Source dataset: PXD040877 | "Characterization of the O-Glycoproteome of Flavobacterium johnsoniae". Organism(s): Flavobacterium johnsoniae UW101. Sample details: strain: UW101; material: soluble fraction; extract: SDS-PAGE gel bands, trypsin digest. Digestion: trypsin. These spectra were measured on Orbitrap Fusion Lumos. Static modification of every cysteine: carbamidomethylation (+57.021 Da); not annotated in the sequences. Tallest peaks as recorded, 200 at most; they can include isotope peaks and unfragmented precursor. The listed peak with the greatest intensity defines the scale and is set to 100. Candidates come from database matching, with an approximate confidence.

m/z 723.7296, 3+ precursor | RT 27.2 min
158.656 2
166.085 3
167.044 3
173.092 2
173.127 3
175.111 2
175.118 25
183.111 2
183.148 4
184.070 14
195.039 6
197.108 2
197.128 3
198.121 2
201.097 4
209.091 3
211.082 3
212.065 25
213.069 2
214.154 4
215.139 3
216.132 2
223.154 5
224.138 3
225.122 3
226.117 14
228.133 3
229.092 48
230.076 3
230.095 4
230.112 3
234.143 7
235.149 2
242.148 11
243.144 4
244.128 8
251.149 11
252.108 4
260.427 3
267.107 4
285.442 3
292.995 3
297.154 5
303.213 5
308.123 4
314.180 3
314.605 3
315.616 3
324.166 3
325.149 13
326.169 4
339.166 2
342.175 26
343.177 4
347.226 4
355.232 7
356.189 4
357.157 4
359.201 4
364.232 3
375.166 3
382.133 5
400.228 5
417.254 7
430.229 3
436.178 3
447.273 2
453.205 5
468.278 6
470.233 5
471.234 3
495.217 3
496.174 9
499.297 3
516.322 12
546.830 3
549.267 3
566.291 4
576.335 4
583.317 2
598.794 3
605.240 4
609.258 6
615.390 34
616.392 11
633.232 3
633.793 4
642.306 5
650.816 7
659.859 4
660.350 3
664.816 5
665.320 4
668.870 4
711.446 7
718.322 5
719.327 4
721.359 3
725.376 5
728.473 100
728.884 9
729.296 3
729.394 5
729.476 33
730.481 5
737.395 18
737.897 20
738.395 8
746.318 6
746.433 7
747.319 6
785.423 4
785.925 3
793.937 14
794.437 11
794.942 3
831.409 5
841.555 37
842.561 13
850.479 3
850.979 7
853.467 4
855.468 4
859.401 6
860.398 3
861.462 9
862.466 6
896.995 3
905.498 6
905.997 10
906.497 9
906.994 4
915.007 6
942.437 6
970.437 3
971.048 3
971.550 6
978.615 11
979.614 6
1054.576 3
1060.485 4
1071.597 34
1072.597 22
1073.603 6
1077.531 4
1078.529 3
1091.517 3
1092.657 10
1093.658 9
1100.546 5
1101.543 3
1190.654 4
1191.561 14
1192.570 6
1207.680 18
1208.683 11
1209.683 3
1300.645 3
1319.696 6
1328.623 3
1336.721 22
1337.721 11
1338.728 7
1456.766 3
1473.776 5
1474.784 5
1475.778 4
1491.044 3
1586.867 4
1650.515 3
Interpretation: NNLQILHEDNHIIVVNKR, probability 0.99
Theoretical neutral mass: 2168.1814 Da; Intensity explained: 66%; Cleavages seen: 16 of 17; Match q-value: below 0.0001; Organism: Flavobacterium johnsoniae; Observed mass: 2168.167 Da
Labelled peaks:
y1: 175.118
a2: 201.097
b2-H2O: 211.082
b2-NH3: 212.065
b2-NH3+i: 213.069
internal LQ-CO: 214.154
internal LH-CO: 223.154
internal NL: 228.133
b2: 229.092
internal DN: 230.076
b2+i: 230.095
internal LQ: 242.148
internal NK: 243.144
internal LH: 251.149
internal NH: 252.108
internal HE: 267.107
y2: 303.213
a3: 314.180
b3-H2O: 324.166
b3-NH3: 325.149
b3: 342.175
b3+i: 343.177
internal LQI: 355.232
internal NLQ: 356.189
internal ILH: 364.232
internal HED: 382.133
y3-NH3: 400.228
y3: 417.254
b4-NH3: 453.205
b4: 470.233
b4+i: 471.234
internal LHED: 495.217
internal HEDN: 496.174
y4-NH3: 499.297
y4: 516.322
y9²⁺: 546.830
b5-NH3: 566.291
b5: 583.317
y5: 615.390
y5+i: 616.392
y11-H2O²⁺: 659.859
y11-NH3²⁺: 660.350
b11²⁺: 664.816
b11²⁺+i: 665.320
y11²⁺: 668.870
y6-NH3: 711.446
b12²⁺: 721.359
y6: 728.473
y12-NH3²⁺: 728.884
y12²⁺: 737.395
y12²⁺+i: 737.897
y12²⁺+2i: 738.395
y13-NH3²⁺: 785.423
y13-NH3²⁺+i: 785.925
y13²⁺: 793.937
y13²⁺+i: 794.437
y13²⁺+2i: 794.942
y7: 841.555
y7+i: 842.561
y14²⁺: 850.479
y15-H2O²⁺: 905.498
y15-NH3²⁺: 905.997
y15-NH3²⁺+i: 906.497
y15-NH3²⁺+2i: 906.994
y16²⁺: 971.048
y16²⁺+i: 971.550
y8: 978.615
y8+i: 979.614
b9: 1077.531
b9+i: 1078.529
y9: 1092.657
y9+i: 1093.658
y10-NH3: 1190.654
b10: 1191.561
b10+i: 1192.570
y10: 1207.680
y10+i: 1208.683
y10+2i: 1209.683
y11-NH3: 1319.696
b11: 1328.623
y11: 1336.721
y11+i: 1337.721
y11+2i: 1338.728
y12-NH3: 1456.766
y12: 1473.776
y12+i: 1474.784
y12+2i: 1475.778
y13: 1586.867